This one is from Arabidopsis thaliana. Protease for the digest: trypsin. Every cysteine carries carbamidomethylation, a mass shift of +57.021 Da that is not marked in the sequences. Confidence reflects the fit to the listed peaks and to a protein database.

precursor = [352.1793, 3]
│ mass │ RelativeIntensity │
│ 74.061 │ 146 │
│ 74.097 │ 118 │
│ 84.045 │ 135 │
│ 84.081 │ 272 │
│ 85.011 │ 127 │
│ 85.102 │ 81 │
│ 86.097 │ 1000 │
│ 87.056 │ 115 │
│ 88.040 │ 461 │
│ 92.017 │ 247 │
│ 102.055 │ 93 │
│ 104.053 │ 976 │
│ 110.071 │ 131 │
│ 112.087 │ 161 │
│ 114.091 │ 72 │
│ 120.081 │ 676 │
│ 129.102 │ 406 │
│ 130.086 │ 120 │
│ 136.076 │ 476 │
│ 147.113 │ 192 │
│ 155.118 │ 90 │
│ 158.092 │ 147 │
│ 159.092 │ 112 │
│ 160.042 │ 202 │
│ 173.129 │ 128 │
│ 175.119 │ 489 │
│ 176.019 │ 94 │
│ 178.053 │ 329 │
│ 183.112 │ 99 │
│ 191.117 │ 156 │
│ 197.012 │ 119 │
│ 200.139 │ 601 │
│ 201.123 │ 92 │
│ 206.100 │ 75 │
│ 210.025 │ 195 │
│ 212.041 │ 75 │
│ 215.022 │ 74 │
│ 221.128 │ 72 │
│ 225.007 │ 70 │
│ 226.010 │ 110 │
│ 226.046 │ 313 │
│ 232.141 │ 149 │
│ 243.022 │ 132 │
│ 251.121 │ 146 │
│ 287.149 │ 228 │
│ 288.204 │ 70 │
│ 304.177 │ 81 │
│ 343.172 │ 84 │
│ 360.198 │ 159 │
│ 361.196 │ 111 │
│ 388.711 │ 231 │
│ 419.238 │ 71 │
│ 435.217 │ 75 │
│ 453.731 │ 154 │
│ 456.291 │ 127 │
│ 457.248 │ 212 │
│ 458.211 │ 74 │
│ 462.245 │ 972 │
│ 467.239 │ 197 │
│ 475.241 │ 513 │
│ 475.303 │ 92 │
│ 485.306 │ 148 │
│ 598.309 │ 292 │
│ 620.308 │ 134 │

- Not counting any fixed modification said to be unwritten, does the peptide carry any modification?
  No, there is none to report.

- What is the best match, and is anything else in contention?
  MFRYPQGR (confident)

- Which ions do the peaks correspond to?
  104.053 -> imm(M); 462.245 -> y7 2+; 120.081 -> imm(F); 175.119 -> y1; 136.076 -> imm(Y); 388.711 -> y6 2+; 457.248 -> y4; 467.239 -> internal FRY; 112.087 -> imm(R-NH3); 360.198 -> y3; 453.731 -> y7-NH3 2+; 232.141 -> y2; 158.092 -> y1-NH3; 251.121 -> a2; 84.045 -> imm(Q-NH3); 620.308 -> y5; 343.172 -> y3-NH3; 435.217 -> b3

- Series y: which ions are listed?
  y1, y2, y3, y4, y5, y6 and y7.